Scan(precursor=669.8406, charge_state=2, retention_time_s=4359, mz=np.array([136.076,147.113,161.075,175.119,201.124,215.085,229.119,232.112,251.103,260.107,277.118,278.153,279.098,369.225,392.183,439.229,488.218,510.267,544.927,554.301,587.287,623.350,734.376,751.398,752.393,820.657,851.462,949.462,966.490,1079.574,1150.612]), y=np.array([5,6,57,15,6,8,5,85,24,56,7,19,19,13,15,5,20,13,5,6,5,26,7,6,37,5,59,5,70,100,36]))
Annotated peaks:
  1079.574 y9
  232.112 a2
  966.490 y8
  851.462 y7
  161.075 a1
  260.107 b2
  752.393 y6
  1150.612 y10
  623.350 y5
  488.218 b4
  175.119 y1
  510.267 y4
  201.124 int LD-CO
  949.462 y8-NH3
  439.229 y3
  229.119 int LD
  587.287 b5
  136.076 Y immonium
Likeliest peptide: (cam)-MALDVEIATYR
Conf.: fair, 80%
Also possible: M(cam)ALDVEIATYR, speculative, 10%
Source protein: Desmin (Des, P31001); Protein's organism: Mus musculus

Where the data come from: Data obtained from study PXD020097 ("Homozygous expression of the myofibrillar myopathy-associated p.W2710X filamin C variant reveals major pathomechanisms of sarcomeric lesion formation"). The sample originates from Mus musculus. Sample details: material: soleus muscle fiber sarcoplasm, laser-microdissected; extract: tryptic digest. Digestion enzyme: trypsin. Data acquired on Q Exactive.